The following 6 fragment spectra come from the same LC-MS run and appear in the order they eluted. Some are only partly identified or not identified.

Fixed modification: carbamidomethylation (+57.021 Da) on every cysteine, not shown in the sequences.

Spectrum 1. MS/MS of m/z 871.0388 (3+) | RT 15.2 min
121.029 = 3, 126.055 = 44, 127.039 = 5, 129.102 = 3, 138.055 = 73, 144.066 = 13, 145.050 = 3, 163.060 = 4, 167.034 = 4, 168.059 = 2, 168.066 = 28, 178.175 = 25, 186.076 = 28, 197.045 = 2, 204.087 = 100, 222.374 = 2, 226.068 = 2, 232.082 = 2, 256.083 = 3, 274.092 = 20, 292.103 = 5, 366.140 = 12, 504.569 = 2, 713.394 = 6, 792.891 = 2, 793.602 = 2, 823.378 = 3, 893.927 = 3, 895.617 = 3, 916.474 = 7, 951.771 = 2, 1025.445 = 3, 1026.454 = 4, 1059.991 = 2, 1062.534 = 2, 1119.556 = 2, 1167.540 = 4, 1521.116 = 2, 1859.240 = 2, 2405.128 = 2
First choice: no reliable match

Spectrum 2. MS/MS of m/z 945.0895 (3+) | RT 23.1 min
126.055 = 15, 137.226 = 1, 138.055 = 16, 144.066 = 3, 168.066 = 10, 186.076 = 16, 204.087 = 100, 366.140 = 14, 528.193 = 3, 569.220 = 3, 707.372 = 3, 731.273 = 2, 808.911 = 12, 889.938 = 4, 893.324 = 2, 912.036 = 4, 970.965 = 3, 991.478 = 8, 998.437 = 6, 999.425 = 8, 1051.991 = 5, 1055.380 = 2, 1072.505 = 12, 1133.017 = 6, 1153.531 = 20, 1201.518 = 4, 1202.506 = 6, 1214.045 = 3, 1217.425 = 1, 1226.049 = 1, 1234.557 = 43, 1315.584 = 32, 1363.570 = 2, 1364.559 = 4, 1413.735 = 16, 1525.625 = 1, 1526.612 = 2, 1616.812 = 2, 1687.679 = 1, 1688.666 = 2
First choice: none found

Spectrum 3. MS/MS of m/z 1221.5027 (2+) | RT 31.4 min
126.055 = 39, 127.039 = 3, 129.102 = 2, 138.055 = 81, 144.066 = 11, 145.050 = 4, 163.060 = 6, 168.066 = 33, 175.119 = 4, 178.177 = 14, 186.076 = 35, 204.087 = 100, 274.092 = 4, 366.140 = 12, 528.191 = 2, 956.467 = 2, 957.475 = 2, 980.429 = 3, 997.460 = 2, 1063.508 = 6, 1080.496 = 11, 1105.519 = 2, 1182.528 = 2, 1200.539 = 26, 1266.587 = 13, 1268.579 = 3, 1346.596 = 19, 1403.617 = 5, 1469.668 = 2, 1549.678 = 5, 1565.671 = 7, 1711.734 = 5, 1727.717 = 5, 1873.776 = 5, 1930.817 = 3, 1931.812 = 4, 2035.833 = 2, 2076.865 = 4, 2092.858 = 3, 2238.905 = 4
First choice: no reliable match

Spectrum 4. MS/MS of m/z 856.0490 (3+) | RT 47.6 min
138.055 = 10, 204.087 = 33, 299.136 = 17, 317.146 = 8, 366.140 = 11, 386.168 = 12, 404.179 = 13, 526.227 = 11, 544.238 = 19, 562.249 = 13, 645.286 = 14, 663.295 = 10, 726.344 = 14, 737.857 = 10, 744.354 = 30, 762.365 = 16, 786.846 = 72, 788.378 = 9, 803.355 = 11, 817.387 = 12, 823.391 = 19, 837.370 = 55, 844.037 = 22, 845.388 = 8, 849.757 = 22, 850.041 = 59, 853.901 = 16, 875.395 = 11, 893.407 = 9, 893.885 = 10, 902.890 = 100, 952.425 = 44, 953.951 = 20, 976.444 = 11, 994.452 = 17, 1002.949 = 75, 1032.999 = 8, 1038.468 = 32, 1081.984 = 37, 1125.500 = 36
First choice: GTSASSQEESMENRGGLHDFSPSR
Estimated confidence: tentative, 60%
Peaks accounted for:
845.388,y7+
1038.468,y18++
1081.984,y19++
1125.500,y20++
803.355,y22+++
317.146,b4+
404.179,b5+
299.136,b4-H2O+
386.168,b5-H2O+
850.041,precursor-H2O+++

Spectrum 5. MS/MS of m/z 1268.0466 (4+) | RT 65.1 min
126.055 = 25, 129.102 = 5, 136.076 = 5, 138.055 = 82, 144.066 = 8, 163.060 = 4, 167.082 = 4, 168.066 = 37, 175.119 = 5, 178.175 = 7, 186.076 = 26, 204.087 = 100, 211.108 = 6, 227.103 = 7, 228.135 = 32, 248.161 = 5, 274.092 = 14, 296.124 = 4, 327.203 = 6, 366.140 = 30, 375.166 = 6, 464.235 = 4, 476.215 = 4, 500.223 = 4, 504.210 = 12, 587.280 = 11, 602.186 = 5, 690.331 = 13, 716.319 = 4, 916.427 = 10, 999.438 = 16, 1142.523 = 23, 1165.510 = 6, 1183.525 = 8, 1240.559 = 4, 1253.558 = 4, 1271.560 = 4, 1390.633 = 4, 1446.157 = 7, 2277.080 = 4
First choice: no peptide assigned

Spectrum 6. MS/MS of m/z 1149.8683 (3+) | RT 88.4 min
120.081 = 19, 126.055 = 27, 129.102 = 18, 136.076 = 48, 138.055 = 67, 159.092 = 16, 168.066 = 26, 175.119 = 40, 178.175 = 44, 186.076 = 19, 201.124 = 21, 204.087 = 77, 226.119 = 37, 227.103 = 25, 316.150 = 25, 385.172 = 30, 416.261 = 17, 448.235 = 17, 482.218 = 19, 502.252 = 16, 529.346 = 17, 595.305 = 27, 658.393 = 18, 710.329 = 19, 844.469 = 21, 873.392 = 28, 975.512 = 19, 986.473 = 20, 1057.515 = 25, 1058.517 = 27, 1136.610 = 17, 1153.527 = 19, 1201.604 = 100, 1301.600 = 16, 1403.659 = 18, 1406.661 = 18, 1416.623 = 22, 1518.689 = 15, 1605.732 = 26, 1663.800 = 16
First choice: VAQTQAGEAAGGWTGQESLSDSDPEMWELLQR
Estimated confidence: fairly confident, 90%
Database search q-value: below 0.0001 | Protein's organism: Mus musculus
Peaks accounted for:
175.119,y1+
416.261,y3+
529.346,y4+
658.393,y5+
844.469,y6+
975.512,y7+
1201.604,y9+
1403.659,y11+
1518.689,y12+
1605.732,y13+
1416.623,y26-NH3++
316.150,internal-LSD
159.092,imm W

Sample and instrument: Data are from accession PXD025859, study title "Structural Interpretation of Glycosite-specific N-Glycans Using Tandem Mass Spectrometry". The sample: organism: Mus musculus; material: brain; treatment: untreated; extract: MAX glycopeptide enrichment. For digestion, trypsin was used. Fragmentation by HCD; spectra measured on Orbitrap Fusion Lumos.